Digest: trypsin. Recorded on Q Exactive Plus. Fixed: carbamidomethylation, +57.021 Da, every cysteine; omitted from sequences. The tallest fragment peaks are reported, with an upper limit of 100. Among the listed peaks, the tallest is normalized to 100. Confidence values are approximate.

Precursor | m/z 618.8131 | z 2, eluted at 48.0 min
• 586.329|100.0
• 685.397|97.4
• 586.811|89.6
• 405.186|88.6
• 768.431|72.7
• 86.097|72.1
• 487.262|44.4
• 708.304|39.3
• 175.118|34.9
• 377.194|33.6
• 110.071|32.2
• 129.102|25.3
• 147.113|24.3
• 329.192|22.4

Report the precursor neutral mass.
M = (m/z − 1.00728) × 2 = 1235.612 Da.

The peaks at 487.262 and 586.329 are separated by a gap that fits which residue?
The spacing comes out at 99.067. That corresponds to valine (V), residue mass 99.068.

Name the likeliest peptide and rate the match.
(pyro)-QGVHM(ox)VVGTPGR
Probability correct: 0.99

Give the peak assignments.
ion	m/z
y6	586.329
y7	685.397
prec-CH4SO²⁺	586.811
b4	405.186
y8-CH4SO	768.431
y5	487.262
y1	175.118
a4	377.194
imm H	110.071
y3	329.192